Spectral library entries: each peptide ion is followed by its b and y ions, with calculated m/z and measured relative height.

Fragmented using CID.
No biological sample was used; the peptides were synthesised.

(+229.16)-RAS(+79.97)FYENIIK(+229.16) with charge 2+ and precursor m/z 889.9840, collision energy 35
376.276 100 y1
386.271 33 b1
457.308 16 b2
489.360 50 y2
504.800 2 y6^2
532.244 2 b6^2
578.334 1 y7^2
589.266 4 b7^2
602.444 28 y3
624.307 4 b3
645.808 20 b8^2
661.833 9 y8^2
697.352 4 y9^2
702.350 48 b9^2
716.487 82 y4
771.375 10 b4
845.529 46 y5
934.439 17 b5
1008.593 46 y6
1063.481 37 b6
1155.661 91 y7
1177.524 18 b7
1290.608 18 b8
1322.660 20 y8
1393.697 21 y9
1403.692 58 b9

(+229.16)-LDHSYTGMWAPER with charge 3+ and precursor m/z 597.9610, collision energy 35
175.119 3 y1
298.174 17 b3^2
304.162 2 y2
329.669 2 y5^2
341.690 39 b4^2
343.254 3 b1
395.189 2 y6^2
401.214 50 y3
423.221 22 b5^2
458.281 31 b2
472.251 61 y4
473.745 35 b6^2
474.224 16 y8^2
502.256 89 b7^2
555.755 4 y9^2
567.776 56 b8^2
658.331 100 y5
660.816 30 b9^2
667.801 3 y11^2
682.372 14 b4
696.334 47 b10^2
744.861 2 b11^2
789.371 18 y6
809.382 8 b12^2
845.435 6 b5
846.393 59 y7
946.483 2 b6
947.440 45 y8
1003.505 2 b7
1110.504 8 y9
1134.545 5 b8
1197.536 3 y10

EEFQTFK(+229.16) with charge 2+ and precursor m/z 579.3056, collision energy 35
259.092 6 b2
376.276 100 y1
406.161 6 b3
450.263 12 y5^2
514.784 1 y6^2
523.344 73 y2
534.219 14 b4
624.392 70 y3
635.267 17 b5
752.450 15 y4
782.336 13 b6
899.519 7 y5

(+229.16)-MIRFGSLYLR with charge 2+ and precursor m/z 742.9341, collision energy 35
288.203 7 y2
361.211 21 b1
417.747 2 b5^2
428.240 1 y7^2
451.266 7 y3
461.263 5 b6^2
474.295 17 b2
506.290 3 y8^2
517.805 15 b7^2
562.832 7 y9^2
564.350 8 y4
599.336 92 b8^2
630.396 36 b3
651.382 6 y5
655.878 77 b9^2
708.404 20 y6
777.464 3 b4
834.486 3 b5
855.472 65 y7
921.518 6 b6
1011.573 3 y8
1034.602 14 b7
1124.657 3 y9
1197.665 36 b8
1310.749 100 b9

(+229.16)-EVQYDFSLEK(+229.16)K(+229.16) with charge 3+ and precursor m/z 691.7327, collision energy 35
359.213 11 b1
367.270 12 y2^2
376.276 8 y1
431.792 5 y3^2
458.281 7 b2
488.334 6 y4^2
531.850 8 y5^2
586.340 8 b3
605.384 100 y6^2
662.897 6 y7^2
733.534 4 y2
744.429 10 y8^2
749.403 4 b4
808.458 11 y9^2
849.461 12 b10^2
857.993 19 y10^2
862.576 5 y3
864.430 51 b5
975.660 2 y4
1011.498 3 b6
1062.692 2 y5
1098.531 3 b7
1209.761 2 y6
1211.615 2 b8
1324.788 2 y7
1340.657 5 b9

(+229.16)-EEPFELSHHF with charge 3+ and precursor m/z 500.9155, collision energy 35
166.086 14 y1
220.606 1 y3^2
264.122 4 y4^2
303.145 20 y2
320.664 17 y5^2
359.213 7 b1
385.185 21 y6^2
440.204 100 y3
458.719 12 y7^2
488.255 69 b2
507.246 2 y8^2
527.236 37 y4
571.767 4 y9^2
585.308 48 b3
599.801 11 b8^2
640.320 54 y5
668.330 51 b9^2
732.377 40 b4
769.363 32 y6
861.419 35 b5
916.431 3 y7
974.503 2 b6
1061.535 1 b7

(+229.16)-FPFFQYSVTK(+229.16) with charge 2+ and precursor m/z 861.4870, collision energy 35
376.276 12 y1
377.239 47 b1
474.291 1 b2
477.323 22 y2
576.392 8 y3
621.360 9 b3
663.424 25 y4
768.428 14 b4
826.487 30 y5
896.487 14 b5
954.546 18 y6
1059.550 8 b6
1101.614 15 y7
1146.582 8 b7
1245.651 7 b8
1248.683 5 y8
1345.735 100 y9
1346.698 55 b9

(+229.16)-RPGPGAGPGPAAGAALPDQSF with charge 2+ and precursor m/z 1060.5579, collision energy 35
386.271 4 b1
593.257 26 y5
608.343 2 b12^2
637.398 3 b4
672.373 8 b14^2
694.420 2 b5
706.341 3 y6
707.891 14 b15^2
764.433 27 b16^2
765.457 3 b6
812.960 3 b17^2
822.478 3 b7
870.473 100 b18^2
934.502 10 b19^2
976.473 3 y10
978.018 6 b20^2
1144.642 2 b11
1215.680 3 b12
1272.701 1 b13
1343.738 3 b14
1355.659 3 y15
1414.775 7 b15
1527.859 36 b16
1734.845 5 y20

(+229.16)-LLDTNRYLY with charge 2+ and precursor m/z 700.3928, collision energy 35
295.165 2 y2
343.254 16 b1
456.338 12 b2
458.229 5 y3
471.782 63 b6^2
553.314 16 b7^2
571.365 100 b3
609.856 31 b8^2
614.330 2 y4
672.413 11 b4
728.373 3 y5
786.456 5 b5
829.420 100 y6
942.557 2 b6
944.447 13 y7
1057.531 19 y8
1105.620 1 b7

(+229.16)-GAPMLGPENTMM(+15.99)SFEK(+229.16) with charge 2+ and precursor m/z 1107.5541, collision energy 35
358.229 37 b2
376.276 42 y1
455.282 11 b3
505.318 18 y2
586.322 60 b4
652.387 18 y3
699.406 100 b5
729.844 2 y10^2
739.419 46 y4
756.428 65 b6
758.355 8 y11^2
814.897 6 y12^2
853.480 3 b7
886.454 14 y5
928.943 45 y14^2
964.462 12 y15^2
982.523 38 b8
1017.495 11 y6
1096.566 5 b9
1118.542 6 y7
1197.614 11 b10
1232.585 17 y8
1328.654 20 b11
1361.628 2 y9
1458.681 31 y10
1475.689 8 b12
1515.702 78 y11
1562.721 6 b13
1628.786 15 y12
1709.790 6 b14
1759.827 2 y13
1838.832 23 b15
1856.879 37 y14

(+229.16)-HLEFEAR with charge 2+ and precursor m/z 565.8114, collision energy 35
175.119 10 y1
246.156 70 y2
367.229 17 b1
375.199 1 y3
378.716 5 b4^2
443.237 10 b5^2
478.756 9 b6^2
480.313 13 b2
522.267 29 y4
609.356 41 b3
651.310 9 y5
756.424 10 b4
764.394 26 y6
885.467 100 b5
956.504 15 b6

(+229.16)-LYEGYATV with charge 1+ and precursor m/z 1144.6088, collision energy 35
343.254 5 b1
506.318 15 b2
635.360 44 b3
692.382 26 b4
802.362 4 y7
855.445 80 b5
926.482 100 b6
1027.530 80 b7

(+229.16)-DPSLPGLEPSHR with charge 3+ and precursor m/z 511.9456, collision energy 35
175.119 3 y1
248.635 8 y4^2
312.178 2 y2
313.156 1 y5^2
345.197 6 b1
369.698 3 y6^2
399.210 5 y3
442.250 1 b2
446.735 100 y8^2
496.263 49 y4
503.277 9 y9^2
529.282 10 b3
595.320 5 y11^2
625.305 16 y5
642.366 82 b4
680.359 3 b11^2
738.389 3 y6
739.419 1 b5
795.411 7 y7
796.440 12 b6
892.464 8 y8
909.524 3 b7
1038.567 3 b8